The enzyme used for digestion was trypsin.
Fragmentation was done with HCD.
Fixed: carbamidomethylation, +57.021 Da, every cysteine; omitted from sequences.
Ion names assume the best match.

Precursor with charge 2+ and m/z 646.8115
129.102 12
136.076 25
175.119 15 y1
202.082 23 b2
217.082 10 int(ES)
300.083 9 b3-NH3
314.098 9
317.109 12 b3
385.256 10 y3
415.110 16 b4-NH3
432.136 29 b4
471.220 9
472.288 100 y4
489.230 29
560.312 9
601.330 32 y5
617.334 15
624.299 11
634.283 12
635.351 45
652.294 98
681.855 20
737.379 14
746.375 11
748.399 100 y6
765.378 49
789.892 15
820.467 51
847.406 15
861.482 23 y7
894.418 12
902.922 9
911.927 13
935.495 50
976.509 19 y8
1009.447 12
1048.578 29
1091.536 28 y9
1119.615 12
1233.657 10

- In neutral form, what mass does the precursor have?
  1291.608 Da, the result of (m/z minus 1.00728) times 2.

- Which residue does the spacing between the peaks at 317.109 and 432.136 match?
  A gap of 115.027 fits aspartate (D), residue mass 115.027.

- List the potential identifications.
  SNDDIFESPLR
How sure: 99%
Close rivals: none in contention